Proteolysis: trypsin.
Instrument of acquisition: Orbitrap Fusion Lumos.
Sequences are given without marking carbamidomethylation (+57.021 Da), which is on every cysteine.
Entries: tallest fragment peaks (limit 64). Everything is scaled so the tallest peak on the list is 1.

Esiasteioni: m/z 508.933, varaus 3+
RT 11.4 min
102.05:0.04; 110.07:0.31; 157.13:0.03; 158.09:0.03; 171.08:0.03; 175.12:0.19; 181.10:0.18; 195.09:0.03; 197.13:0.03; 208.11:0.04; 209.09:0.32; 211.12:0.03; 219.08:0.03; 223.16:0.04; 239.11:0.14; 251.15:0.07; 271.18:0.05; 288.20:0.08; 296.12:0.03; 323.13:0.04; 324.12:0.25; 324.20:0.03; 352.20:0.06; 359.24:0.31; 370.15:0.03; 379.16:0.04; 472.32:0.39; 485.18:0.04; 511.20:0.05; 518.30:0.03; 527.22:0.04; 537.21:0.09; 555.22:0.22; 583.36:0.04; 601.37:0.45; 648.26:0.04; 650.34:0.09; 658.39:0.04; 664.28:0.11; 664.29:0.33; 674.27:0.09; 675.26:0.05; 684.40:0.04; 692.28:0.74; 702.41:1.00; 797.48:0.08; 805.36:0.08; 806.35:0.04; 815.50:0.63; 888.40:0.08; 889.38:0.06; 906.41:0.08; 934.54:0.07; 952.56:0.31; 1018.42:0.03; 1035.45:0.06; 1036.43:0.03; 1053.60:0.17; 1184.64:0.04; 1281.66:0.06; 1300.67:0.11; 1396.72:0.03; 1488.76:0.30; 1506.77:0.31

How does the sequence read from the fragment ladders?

With m/z 508.933 and charge 3+, the precursor has a neutral mass of 1523.777 Da.

For the y series, read from the C-terminus and start from water plus a proton (19.018):
y1 175.12: +156.10 = R
y2 288.20: +113.08 = L/I
y3 359.24: +71.04 = A
y4 472.32: +113.08 = L/I
y5 601.37: +129.05 = E
y6 702.41: +101.04 = T
y7 815.50: +113.09 = L/I
y8 952.56: +137.06 = H
y9 1053.60: +101.04 = T
y10 1184.64: +131.04 = M
y12 1396.72: +212.08 = a gap consistent with D + P
Beyond the last y ion, up to the whole peptide (MH+): 128.06 = Q

From these steps alone: Q{212.08}MTHLTELALR. I and L are not distinguished.

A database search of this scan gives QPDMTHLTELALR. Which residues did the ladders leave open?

PD accounts for the 212.08 gap (calc. 212.080).
Whole peptide: calculated 1523.777 Da, measured 1523.777.

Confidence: 99%
Peak annotations:
  175.12 y1+
  288.20 y2+
  359.24 y3+
  472.32 y4+
  601.37 y5+
  702.41 y6+
  815.50 y7+
  952.56 y8+
  1053.60 y9+
  1184.64 y10+
  650.34 y11++
  1396.72 y12+
  158.09 y1-NH3+
  271.18 y2-NH3+
  583.36 y5-H2O+
  684.40 y6-H2O+
  797.48 y7-H2O+
  934.54 y8-H2O+
  518.30 y9-H2O++
  1281.66 y11-H2O+
  208.11 b2-H2O+
  209.09 b2-NH3+
  323.13 b3-H2O+
  324.12 b3-NH3+
  555.22 b5-H2O+
  692.28 b6-H2O+
  805.36 b7-H2O+
  806.35 b7-NH3+
  906.41 b8-H2O+
  1035.45 b9-H2O+
  1036.43 b9-NH3+
  211.12 TH-CO internal
  223.16 HL-CO internal
  239.11 TH internal
  251.15 HL internal
  352.20 THL internal
  370.15 MTH internal
  485.18 DMTH internal
  102.05 imm. E
  110.07 imm. H